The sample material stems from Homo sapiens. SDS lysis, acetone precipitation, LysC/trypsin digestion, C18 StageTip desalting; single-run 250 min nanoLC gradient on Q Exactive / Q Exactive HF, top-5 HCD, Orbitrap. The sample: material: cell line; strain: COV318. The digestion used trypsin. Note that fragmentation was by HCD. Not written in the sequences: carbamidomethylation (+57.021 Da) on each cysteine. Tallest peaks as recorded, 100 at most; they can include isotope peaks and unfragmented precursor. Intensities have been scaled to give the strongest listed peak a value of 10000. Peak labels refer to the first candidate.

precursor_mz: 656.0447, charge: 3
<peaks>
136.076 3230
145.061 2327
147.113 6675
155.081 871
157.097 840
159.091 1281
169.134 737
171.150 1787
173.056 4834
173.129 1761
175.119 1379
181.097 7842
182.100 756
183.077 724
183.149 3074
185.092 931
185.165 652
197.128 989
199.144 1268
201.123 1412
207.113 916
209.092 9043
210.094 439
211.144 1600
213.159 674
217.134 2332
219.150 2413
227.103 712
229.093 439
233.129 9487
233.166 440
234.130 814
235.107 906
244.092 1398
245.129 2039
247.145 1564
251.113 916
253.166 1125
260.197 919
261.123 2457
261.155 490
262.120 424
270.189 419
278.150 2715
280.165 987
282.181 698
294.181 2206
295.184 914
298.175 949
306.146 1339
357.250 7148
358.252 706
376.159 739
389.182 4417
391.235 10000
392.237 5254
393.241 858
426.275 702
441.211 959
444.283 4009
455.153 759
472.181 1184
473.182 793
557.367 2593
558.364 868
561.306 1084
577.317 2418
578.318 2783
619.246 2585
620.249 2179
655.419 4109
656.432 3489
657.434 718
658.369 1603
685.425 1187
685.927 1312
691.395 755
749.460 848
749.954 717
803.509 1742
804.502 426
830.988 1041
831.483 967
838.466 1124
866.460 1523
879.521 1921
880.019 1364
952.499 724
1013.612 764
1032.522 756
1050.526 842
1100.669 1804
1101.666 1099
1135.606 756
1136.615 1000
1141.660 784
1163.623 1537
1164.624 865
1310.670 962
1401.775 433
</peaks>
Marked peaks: y1 at 147.113 | y2 at 260.197 | y3 at 357.250 | y4 at 444.283 | y5 at 557.367 | y7 at 803.509 | y10 at 1100.669 | y12 2+ at 685.425 | y13 2+ at 749.460 | y14 2+ at 830.988 | y15 2+ at 879.521 | b2 at 209.092 | b3 at 306.146 | b7 at 866.460 | b9 at 1050.526 | b10 at 1163.623 | y4-H2O at 426.275 | b9-H2O at 1032.522 | a2 at 181.097 | a3 at 278.150 | PSL-H2O internal at 280.165 | PSL internal at 298.175 | PYQ internal at 389.182 | PYQLR internal at 658.369 | imm Y at 136.076 | a2 isotope at 182.100 | b2 isotope at 210.094 | y3 isotope at 358.252 | y12 2+ isotope at 685.927 | y14 2+ isotope at 831.483 | y15 2+ isotope at 880.019 | y10 isotope at 1101.666 | b10 isotope at 1164.624
Assignment: (pyro)-QPPYQLRPSLFVLSPIK, probability 0.99
Calculated monoisotopic mass: 1965.1088 Da | Mass error: +1.8 ppm | Cleavages seen: 12 of 16 | Protein: Synaptopodin (SYNPO, Q8N3V7) | Location: 806-822 | Organism: Homo sapiens | Neutral mass: 1965.112 Da | Order not fixed by the main ion series: Q1-P2, L6-R7, P8-S9, F11-V12